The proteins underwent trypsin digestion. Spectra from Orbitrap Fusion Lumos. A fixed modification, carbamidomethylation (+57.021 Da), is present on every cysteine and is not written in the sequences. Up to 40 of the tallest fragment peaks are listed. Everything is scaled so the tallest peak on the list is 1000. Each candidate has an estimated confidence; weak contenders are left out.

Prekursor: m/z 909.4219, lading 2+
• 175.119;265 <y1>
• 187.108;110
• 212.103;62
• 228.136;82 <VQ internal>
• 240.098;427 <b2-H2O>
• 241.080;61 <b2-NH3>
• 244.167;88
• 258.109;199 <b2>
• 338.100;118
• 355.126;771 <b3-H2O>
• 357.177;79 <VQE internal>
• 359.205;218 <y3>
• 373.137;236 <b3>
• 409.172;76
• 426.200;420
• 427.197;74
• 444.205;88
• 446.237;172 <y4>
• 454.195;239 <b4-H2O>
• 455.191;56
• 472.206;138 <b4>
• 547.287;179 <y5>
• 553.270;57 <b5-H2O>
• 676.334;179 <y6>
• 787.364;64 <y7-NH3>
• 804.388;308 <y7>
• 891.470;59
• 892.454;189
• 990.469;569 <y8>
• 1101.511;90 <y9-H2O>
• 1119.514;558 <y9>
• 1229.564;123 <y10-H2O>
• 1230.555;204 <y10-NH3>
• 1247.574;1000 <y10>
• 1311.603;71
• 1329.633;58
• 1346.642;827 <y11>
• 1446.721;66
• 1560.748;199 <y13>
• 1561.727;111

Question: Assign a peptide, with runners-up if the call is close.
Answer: EQDVVQEWQETSPSR
Estimated confidence: near certain, 99%

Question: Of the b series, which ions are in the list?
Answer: b2, b3 and b4.

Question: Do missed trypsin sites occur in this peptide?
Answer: Missed sites: 0.